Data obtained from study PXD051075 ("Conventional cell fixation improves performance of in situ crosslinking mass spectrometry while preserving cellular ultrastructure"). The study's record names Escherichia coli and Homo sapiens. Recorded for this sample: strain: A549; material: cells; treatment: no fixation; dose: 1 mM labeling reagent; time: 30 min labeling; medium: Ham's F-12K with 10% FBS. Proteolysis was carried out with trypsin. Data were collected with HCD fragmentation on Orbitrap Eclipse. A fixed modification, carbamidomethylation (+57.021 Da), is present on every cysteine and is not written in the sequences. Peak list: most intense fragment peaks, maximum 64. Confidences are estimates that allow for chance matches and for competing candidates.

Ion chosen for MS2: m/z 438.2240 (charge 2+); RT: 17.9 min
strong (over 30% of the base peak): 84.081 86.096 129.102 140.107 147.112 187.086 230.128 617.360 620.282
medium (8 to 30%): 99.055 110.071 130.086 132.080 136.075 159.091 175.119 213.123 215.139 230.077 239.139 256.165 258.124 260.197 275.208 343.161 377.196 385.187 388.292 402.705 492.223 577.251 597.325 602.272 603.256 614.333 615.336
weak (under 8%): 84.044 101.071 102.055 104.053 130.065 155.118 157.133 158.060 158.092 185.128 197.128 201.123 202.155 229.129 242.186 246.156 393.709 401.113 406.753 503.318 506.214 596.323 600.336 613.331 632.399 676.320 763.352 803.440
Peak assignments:
  175.12 y1 +R
  246.16 y2 +A
  377.20 y3 +M
  492.22 y4 +D
  620.28 y5 +Q
  402.71 y6++ +K[+56.0262]
  256.17 b2 +AK[+56.0262]
  158.09 y1-NH3
  229.13 y2-NH3
  602.27 y5-H2O
  603.26 y5-NH3
  239.14 b2-NH3
  84.04 Q-NH3 immonium
  101.07 Q immonium
  104.05 M immonium
Top hit: AK[+56.0262]QDMAR
Reliability: 90%
Modified residues: propionylation on K2
Chemical formula: C35H62N12O12S
Precursor error: +0.4 ppm
Precursor neutral mass: 874.433 Da